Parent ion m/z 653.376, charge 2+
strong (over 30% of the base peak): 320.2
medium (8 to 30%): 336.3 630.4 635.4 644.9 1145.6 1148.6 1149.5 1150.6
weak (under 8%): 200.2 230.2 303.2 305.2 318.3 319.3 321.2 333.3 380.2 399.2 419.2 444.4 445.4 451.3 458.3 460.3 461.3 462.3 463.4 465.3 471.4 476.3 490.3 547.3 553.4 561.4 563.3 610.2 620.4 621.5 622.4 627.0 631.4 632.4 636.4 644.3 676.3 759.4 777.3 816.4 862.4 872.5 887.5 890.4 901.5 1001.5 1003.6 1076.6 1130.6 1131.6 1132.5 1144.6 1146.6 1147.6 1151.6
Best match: (tmtpro)-NAGETLLQR - 0.99
Chemical formula: C49[13C]7H97N15[15N]2O18 | Theoretical neutral mass: 1304.7373 Da | Explained intensity: 15% | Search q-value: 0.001 | Observed mass: 1304.737 Da
Fragment ions: 630.4 [y5]; 816.4 [y7]; 887.5 [y8]; 419.2 [b1]; 490.3 [b2]; 676.3 [b4]; 777.3 [b5]; 890.4 [b6]; 1003.6 [b7]; 1131.6 [b8]; 644.3 [precursor-H2O++]; 1132.5 [b8 M+1]

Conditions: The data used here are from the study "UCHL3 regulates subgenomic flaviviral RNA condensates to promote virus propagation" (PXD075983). The sample analysed here came from Homo sapiens. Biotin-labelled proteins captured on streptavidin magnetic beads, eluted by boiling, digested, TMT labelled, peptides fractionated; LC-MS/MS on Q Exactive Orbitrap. The sample: strain: HEK293; material: streptavidin pulldown of cell lysate; extract: biotinylated proteins (BASU proximity labelling, streptavidin enrichment); mixed conditions: ZIKV sfRNA-BoxB or control RNA motif, Zika virus or mock infection. Cleavage enzyme: trypsin. Mass spectrometer: Q Exactive HF. Fragmentation method: CID. Expect fragment mass errors of up to 0.5 m/z.